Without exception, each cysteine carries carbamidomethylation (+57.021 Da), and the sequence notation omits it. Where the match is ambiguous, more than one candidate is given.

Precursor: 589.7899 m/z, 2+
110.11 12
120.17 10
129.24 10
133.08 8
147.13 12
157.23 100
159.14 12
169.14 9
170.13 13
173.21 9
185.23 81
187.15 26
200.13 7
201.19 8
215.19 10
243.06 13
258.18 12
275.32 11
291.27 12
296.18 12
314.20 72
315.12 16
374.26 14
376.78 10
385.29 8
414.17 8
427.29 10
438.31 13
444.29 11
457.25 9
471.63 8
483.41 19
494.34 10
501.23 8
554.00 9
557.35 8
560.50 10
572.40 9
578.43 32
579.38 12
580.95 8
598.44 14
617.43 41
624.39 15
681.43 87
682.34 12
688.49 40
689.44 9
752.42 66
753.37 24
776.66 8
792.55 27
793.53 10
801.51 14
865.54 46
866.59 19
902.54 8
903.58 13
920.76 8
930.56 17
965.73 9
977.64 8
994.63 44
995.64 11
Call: AIELAGGEM(ox)GSK (0.99)
Molecular formula: C48H83N13O19S; Calculated monoisotopic mass: 1177.5649 Da; Matched intensity: 54%; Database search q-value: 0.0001; Protein match: Fumarate hydratase class II (fumC, Q9RR70); Protein positions: 116-127; Organism: Deinococcus radiodurans; Measured neutral mass: 1177.565 Da
Marked peaks: 129.24 (y_1-H2O), 147.13 (y_1), 157.23 (a_2), 185.23 (b_2), 291.27 (y_3), 296.18 (b_3-H2O), 314.20 (b_3), 376.78 (y_8^2+), 427.29 (b_4), 438.31 (y_4), 580.95 (parent-H2O^2+), 624.39 (y_6), 681.43 (y_7), 682.34 (y_7 isotope), 752.42 (y_8), 753.37 (y_8 isotope), 865.54 (y_9), 866.59 (y_9 isotope), 994.63 (y_10), 995.64 (y_10 isotope)

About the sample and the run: Digestion: trypsin. Acquired with HCD fragmentation. Fragments were measured at unit resolution, so match them within 0.5 m/z.